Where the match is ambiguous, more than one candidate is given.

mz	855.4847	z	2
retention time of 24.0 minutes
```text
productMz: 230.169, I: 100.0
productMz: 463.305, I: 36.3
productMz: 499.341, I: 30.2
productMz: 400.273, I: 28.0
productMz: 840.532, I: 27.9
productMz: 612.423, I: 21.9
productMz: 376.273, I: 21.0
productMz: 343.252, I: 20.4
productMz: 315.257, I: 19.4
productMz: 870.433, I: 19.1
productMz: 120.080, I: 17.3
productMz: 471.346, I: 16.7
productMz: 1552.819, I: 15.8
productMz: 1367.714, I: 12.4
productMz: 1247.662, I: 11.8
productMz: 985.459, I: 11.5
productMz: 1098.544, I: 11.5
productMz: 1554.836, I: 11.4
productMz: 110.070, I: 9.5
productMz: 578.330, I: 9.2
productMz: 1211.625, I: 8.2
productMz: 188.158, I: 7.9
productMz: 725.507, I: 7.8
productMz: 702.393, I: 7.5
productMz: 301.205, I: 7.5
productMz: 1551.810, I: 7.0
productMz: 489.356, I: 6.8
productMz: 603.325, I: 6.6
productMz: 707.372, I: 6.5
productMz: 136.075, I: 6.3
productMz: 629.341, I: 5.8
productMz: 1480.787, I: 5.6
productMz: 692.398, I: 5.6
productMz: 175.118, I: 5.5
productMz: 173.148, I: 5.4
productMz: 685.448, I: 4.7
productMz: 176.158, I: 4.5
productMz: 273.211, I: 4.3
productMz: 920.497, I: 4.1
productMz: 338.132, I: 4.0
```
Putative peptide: [TMT6plex]-IGVLLDYEDSK[TMT6plex] - 99%
Chemical formula: C72[13C]8H130N14[15N]2O24
Calculated mass: 1708.9653 Da
Matched intensity: 74%
Bond coverage: 10 of 10
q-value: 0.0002
Marked peaks:
whole tag: 230.169
y(2): 463.305
b(3): 499.341
b(2): 400.273
b(6): 840.532
b(4): 612.423
y(1): 376.273
b(1): 343.252
a(1): 315.257
y(5): 870.433
a(3): 471.346
y(10): 1367.714
b(9): 1247.662
y(6): 985.459
y(7): 1098.544
y(3): 578.330
y(8): 1211.625
b(5): 725.507
y(4): 707.372
imm Y: 136.075

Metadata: The digesting enzyme was trypsin. Fragmentation used: HCD.